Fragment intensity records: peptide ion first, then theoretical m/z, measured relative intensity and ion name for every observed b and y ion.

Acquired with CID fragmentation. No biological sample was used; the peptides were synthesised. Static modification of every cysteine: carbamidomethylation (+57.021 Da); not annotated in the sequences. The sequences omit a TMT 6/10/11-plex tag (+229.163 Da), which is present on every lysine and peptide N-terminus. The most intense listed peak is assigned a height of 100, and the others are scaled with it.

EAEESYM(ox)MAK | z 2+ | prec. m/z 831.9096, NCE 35
359.21 / 35 <b(1)>; 376.28 / 75 <y(1)>; 430.25 / 40 <b(2)>; 447.31 / 35 <y(2)>; 552.77 / 5 <y(7)^2>; 559.29 / 65 <b(3)>; 578.35 / 40 <y(3)>; 617.29 / 10 <y(8)^2>; 688.34 / 100 <b(4)>; 725.39 / 50 <y(4)>;
775.37 / 55 <b(5)>; 888.45 / 20 <y(5)>; 938.43 / 55 <b(6)>; 975.48 / 60 <y(6)>; 1085.47 / 35 <b(7)>; 1104.53 / 50 <y(7)>; 1216.51 / 35 <b(8)>; 1233.57 / 15 <y(8)>; 1287.54 / 45 <b(9)>; 1304.61 / 55 <y(9)>

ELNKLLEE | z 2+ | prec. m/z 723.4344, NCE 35
359.21 / 13 <b(1)>; 472.30 / 38 <b(2)>; 528.84 / 69 <b(5)^2>; 585.39 / 71 <b(6)^2>; 586.34 / 40 <b(3)>; 649.91 / 100 <b(7)^2>; 860.53 / 6 <y(5)>; 943.60 / 3 <b(4)>; 974.57 / 10 <y(6)>; 1056.68 / 3 <b(5)>;
1087.66 / 15 <y(7)>; 1169.77 / 2 <b(6)>

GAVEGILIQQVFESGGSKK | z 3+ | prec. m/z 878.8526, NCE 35
287.19 / 4 <b(1)>; 358.23 / 13 <b(2)>; 367.27 / 3 <y(2)^2>; 376.28 / 13 <y(1)>; 410.79 / 4 <y(3)^2>; 439.30 / 6 <y(4)^2>; 457.30 / 17 <b(3)>; 467.81 / 11 <y(5)^2>; 511.32 / 41 <y(6)^2>; 575.85 / 13 <y(7)^2>;
586.34 / 30 <b(4)>; 643.36 / 38 <b(5)>; 649.38 / 27 <y(8)^2>; 698.91 / 21 <y(9)^2>; 733.53 / 11 <y(2)>; 756.45 / 90 <b(6)>; 762.94 / 20 <y(10)^2>; 820.57 / 10 <y(3)>; 826.97 / 38 <y(11)^2>; 883.51 / 6 <y(12)^2>;
934.61 / 42 <y(5)>; 940.06 / 20 <y(13)^2>; 982.61 / 66 <b(8)>; 996.60 / 8 <y(14)^2>; 1021.64 / 55 <y(6)>; 1025.11 / 28 <y(15)^2>; 1089.63 / 31 <y(16)^2>; 1110.67 / 27 <b(9)>; 1130.14 / 32 <b(18)^2>; 1139.16 / 14 <y(17)^2>;
1150.68 / 37 <y(7)>; 1174.68 / 4 <y(18)^2>; 1238.73 / 100 <b(10)>; 1297.75 / 69 <y(8)>; 1337.80 / 15 <b(11)>; 1396.82 / 20 <y(9)>; 1484.87 / 6 <b(12)>; 1524.88 / 11 <y(10)>; 1613.91 / 11 <b(13)>; 1652.94 / 8 <y(11)>;
1700.94 / 3 <b(14)>; 1757.96 / 1 <b(15)>; 1766.02 / 3 <y(12)>

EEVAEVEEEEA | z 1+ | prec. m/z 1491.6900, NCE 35
488.26 / 25 <b(2)>; 587.32 / 29 <b(3)>; 658.36 / 38 <b(4)>; 787.40 / 100 <b(5)>; 886.47 / 72 <b(6)>; 1015.51 / 71 <b(7)>; 1144.56 / 70 <b(8)>; 1273.60 / 84 <b(9)>; 1402.64 / 91 <b(10)>

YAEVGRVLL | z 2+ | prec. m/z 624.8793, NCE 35
245.19 / 5 <y(2)>; 393.23 / 27 <b(1)>; 453.26 / 100 <b(6)^2>; 464.27 / 16 <b(2)>; 500.36 / 3 <y(4)>; 502.79 / 31 <b(7)^2>; 557.38 / 10 <y(5)>; 559.33 / 88 <b(8)^2>; 593.31 / 81 <b(3)>; 656.45 / 58 <y(6)>;
692.38 / 27 <b(4)>; 749.40 / 11 <b(5)>; 785.49 / 16 <y(7)>; 856.53 / 45 <y(8)>; 1004.57 / 1 <b(7)>

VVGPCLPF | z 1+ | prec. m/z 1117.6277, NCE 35
329.24 / 12 <b(1)>; 376.22 / 2 <y(3)>; 428.31 / 40 <b(2)>; 485.33 / 16 <b(3)>; 633.31 / 3 <y(5)>; 690.33 / 3 <y(6)>; 742.41 / 36 <b(5)>; 789.40 / 8 <y(7)>; 855.50 / 100 <b(6)>; 952.55 / 4 <b(7)>

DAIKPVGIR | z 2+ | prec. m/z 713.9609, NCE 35
345.20 / 11 <b(1)>; 416.23 / 6 <b(2)>; 444.29 / 4 <y(4)>; 449.81 / 2 <y(6)^2>; 506.35 / 2 <y(7)^2>; 529.32 / 5 <b(3)>; 541.35 / 100 <y(5)>; 570.36 / 7 <b(7)^2>; 626.91 / 7 <b(8)^2>; 886.58 / 13 <b(4)>;
898.60 / 9 <y(6)>; 1011.69 / 5 <y(7)>; 1082.70 / 16 <b(6)>; 1139.72 / 3 <b(7)>; 1252.80 / 8 <b(8)>

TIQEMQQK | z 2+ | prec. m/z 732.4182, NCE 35
331.22 / 21 <b(1)>; 376.28 / 35 <y(1)>; 444.30 / 16 <b(2)>; 446.74 / 2 <y(5)^2>; 504.33 / 24 <y(2)>; 567.31 / 8 <y(7)^2>; 572.36 / 25 <b(3)>; 632.39 / 19 <y(3)>; 701.40 / 100 <b(4)>; 763.43 / 43 <y(4)>;
832.44 / 23 <b(5)>; 892.48 / 38 <y(5)>; 960.50 / 29 <b(6)>; 1020.53 / 52 <y(6)>; 1088.56 / 22 <b(7)>; 1133.62 / 34 <y(7)>

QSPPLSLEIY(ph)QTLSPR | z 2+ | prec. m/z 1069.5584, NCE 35
358.23 / 36 <b(1)>; 359.20 / 23 <y(3)>; 445.26 / 75 <b(2)>; 472.29 / 9 <y(4)>; 529.26 / 5 <y(8)^2>; 542.31 / 6 <b(3)>; 573.34 / 13 <y(5)>; 593.78 / 2 <y(9)^2>; 639.37 / 2 <b(4)>; 701.39 / 13 <y(6)>;
750.38 / 5 <y(12)^2>; 752.45 / 33 <b(5)>; 798.91 / 12 <y(13)^2>; 839.48 / 25 <b(6)>; 847.43 / 43 <y(14)^2>; 944.42 / 28 <y(7)>; 952.57 / 28 <b(7)>; 1057.51 / 20 <y(8)>; 1081.61 / 19 <b(8)>; 1186.55 / 5 <y(9)>;
1194.69 / 24 <b(9)>; 1299.63 / 22 <y(10)>; 1386.67 / 36 <y(11)>; 1437.72 / 8 <b(10)>; 1499.75 / 16 <y(12)>; 1565.78 / 10 <b(11)>; 1596.80 / 41 <y(13)>; 1666.83 / 6 <b(12)>; 1693.86 / 100 <y(14)>; 1779.91 / 10 <b(13)>;
1780.89 / 39 <y(15)>; 1866.95 / 4 <b(14)>; 1964.00 / 7 <b(15)>

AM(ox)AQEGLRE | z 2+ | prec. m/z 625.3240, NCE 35
301.21 / 15 <b(1)>; 302.16 / 3 <y(5)^2>; 304.16 / 7 <y(2)>; 417.25 / 9 <y(3)>; 448.24 / 10 <b(2)>; 474.27 / 100 <y(4)>; 475.22 / 31 <y(8)^2>; 519.28 / 28 <b(3)>; 551.80 / 98 <b(8)^2>; 603.31 / 22 <y(5)>;
647.34 / 14 <b(4)>; 731.37 / 8 <y(6)>; 776.38 / 66 <b(5)>; 802.41 / 9 <y(7)>; 833.40 / 17 <b(6)>; 946.49 / 17 <b(7)>; 949.44 / 10 <y(8)>